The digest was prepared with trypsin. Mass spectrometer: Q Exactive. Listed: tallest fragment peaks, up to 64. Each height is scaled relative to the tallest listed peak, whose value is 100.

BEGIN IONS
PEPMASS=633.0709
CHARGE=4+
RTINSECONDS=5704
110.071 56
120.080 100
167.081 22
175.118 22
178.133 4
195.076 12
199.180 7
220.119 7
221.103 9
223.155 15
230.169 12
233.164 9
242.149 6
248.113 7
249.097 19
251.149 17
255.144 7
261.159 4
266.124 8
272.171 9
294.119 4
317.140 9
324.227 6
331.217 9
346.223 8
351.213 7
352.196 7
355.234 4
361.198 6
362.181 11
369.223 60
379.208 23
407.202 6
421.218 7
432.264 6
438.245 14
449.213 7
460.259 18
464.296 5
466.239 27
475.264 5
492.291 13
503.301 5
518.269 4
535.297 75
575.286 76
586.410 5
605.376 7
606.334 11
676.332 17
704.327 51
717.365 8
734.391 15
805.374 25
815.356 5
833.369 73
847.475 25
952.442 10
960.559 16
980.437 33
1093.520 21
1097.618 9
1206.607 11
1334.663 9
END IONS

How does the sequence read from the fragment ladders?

The precursor has m/z 633.0709 and charge 4+, which gives a neutral mass of 2528.254 Da.

Series: y; read from: C-terminus; start: water plus a proton (19.018):
y1 175.118: +156.100 = R
y2 272.171: +97.053 = P
y3 369.223: +97.052 = P
Remaining mass between the last y ion and MH+: 2160.04 = a gap of unknown composition

The b series goes from the N-terminus, and its starting value is a proton (1.007):
b1 331.217: +330.210 = T with the terminal +229.16
b2 460.259: +129.042 = E
b3 575.286: +115.027 = D
b4 704.327: +129.041 = E
b5 833.369: +129.042 = E
b6 980.437: +147.068 = F
b7 1093.520: +113.083 = L/I
b8 1206.607: +113.087 = L/I
b9 1334.663: +128.056 = Q

Across the two ladders, b 1334.663 to the complement of y 369.223: 826.38 = a gap of unknown composition

Putting the steps together: (tmt)-TEDEEFLLQ[826.38]PPR. This is not a full sequence. Read L as L or I.

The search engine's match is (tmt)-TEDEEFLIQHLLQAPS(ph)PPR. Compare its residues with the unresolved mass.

The gap of 826.38 is HLLQAPS(ph), calculated 826.374.
Its calculated mass is 2528.252 Da, and the precursor gives 2528.254.

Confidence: 0.99
Matched peaks: {"110.07": "imm(H)", "120.08": "imm(F)", "175.12": "y1", "223.16": "int. HL-CO", "230.17": "tag ion", "233.16": "int. FL-CO", "242.15": "int. IQ", "251.15": "int. HL", "255.14": "y2-NH3", "261.16": "int. FL", "266.12": "int. QH", "272.17": "y2", "317.14": "y5++", "331.22": "b1", "351.21": "y3-H2O", "352.20": "y3-NH3", "355.23": "int. LIQ", "369.22": "y3", "379.21": "int. IQH", "432.26": "a2", "438.25": "y4-H3PO4", "460.26": "b2", "492.29": "int. LIQH", "535.30": "y5-H3PO4", "575.29": "b3", "606.33": "y6-H3PO4", "676.33": "a4", "704.33": "b4", "734.39": "y7-H3PO4", "805.37": "a5", "815.36": "b5-H2O", "833.37": "b5", "847.48": "y8-H3PO4", "952.44": "a6", "960.56": "y9-H3PO4", "980.44": "b6", "1093.52": "b7", "1097.62": "y10-H3PO4", "1206.61": "b8", "1334.66": "b9"}